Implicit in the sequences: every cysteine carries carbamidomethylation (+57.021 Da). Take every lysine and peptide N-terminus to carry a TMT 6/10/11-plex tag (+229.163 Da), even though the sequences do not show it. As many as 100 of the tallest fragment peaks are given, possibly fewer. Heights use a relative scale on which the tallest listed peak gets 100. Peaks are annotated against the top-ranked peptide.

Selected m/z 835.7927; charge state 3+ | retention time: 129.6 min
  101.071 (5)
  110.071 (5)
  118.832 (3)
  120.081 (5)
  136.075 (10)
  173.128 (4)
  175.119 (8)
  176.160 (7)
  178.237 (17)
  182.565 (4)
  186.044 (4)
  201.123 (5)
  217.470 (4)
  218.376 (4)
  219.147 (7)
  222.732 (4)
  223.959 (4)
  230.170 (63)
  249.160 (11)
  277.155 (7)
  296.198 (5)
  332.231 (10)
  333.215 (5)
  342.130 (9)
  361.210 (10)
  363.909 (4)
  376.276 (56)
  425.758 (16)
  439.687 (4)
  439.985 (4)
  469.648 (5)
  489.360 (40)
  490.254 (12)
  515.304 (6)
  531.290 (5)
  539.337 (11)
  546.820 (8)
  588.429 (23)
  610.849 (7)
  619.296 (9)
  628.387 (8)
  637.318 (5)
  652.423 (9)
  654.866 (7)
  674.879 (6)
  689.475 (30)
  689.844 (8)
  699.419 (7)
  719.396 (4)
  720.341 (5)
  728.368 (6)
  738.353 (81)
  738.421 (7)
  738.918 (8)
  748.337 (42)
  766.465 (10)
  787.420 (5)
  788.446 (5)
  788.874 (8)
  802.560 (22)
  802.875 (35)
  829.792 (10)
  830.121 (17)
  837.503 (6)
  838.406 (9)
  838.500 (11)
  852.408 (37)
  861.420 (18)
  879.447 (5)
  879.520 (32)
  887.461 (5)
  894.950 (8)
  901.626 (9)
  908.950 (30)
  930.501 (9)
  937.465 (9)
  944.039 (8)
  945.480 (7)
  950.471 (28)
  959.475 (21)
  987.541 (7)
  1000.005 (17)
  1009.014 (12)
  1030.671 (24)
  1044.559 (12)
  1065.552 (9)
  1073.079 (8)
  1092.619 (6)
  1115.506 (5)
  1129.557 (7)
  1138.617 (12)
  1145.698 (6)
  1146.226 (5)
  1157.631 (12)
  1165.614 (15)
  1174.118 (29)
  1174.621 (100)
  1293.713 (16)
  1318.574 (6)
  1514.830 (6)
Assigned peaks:
mz,ion
376.276,y1 +K
489.360,y2 +I
588.429,y3 +V
689.475,y4 +T
802.560,y5 +L
901.626,y6 +V
1030.671,y7 +E
1145.698,y8 +D
879.520,y13^2
944.039,y14^2 +E
1073.079,y16^2 +EE
361.210,b1 +M
490.254,b2 +E
619.296,b3 +E
748.337,b4 +E
861.420,b5 +I
637.318,b8^2 +RQQ
738.353,b10^2 +SD
802.875,b11^2 +E
852.408,b12^2 +V
908.950,b13^2 +L
959.475,b14^2 +T
1009.014,b15^2 +V
1065.552,b16^2 +I
950.471,b14-H2O^2
1000.005,b15-H2O^2
333.215,a1
720.341,a4
829.792,prec-H2O^3
830.121,prec-NH3^3
173.128,TV-CO internal
201.123,TV internal
101.071,imm(Q)
230.170,tag ion
Peptide call: MEEEIRQQSDEVLTVIK (confident)
Molecular formula: C102[13C]8H187N25[15N]2O36S | Theoretical neutral mass: 2504.3562 Da | Precursor mass error: +0.0 ppm | Matched intensity: 55% | Bond coverage: 14 of 16 | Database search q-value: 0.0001 | Precursor neutral mass: 2504.356 Da

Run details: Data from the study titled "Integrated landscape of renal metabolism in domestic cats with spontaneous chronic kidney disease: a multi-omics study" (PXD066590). The sample analysed here came from Felis catus. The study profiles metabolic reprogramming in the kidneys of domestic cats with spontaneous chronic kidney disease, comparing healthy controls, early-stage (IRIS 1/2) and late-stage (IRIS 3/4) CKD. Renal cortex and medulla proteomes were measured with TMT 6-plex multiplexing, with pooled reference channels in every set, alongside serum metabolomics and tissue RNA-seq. Conditions of this sample: material: kidney medulla. Digestion: trypsin. The peptides were measured on Orbitrap Fusion Lumos.